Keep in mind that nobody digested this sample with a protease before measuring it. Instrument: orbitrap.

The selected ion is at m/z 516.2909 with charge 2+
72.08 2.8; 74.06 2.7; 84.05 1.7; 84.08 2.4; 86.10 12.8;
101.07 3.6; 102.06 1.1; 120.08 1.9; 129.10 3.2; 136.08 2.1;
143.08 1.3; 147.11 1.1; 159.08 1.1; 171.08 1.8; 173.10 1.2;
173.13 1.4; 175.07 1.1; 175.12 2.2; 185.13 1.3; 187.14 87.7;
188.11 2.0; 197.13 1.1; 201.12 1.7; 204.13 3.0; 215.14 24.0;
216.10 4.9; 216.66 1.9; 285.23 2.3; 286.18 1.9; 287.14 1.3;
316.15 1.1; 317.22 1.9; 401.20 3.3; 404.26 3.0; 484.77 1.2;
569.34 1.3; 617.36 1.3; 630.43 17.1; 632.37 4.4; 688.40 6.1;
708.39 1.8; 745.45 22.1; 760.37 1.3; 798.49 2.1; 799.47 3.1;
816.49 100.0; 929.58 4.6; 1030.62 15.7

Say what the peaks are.
y8	816.49
y7	745.45
imm. L/I	86.10
b2	216.10
y6	632.37
internal AISE	401.20
y1-H2O	129.10
y2	204.13
imm. V	72.08
imm. T	74.06
imm. K-NH3	84.08
y8-H2O	798.49
a2	188.11
y3	317.22
internal TAI	286.18
internal IS	201.12
imm. E-H2O	84.05
internal IS-CO	173.13
internal AI	185.13
b3	287.14
y1	147.11
imm. E	102.06
internal SEV	316.15

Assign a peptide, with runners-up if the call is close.
* NTAISEVIGK: 98%

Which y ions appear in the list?
y1, y2, y3, y6, y7 and y8.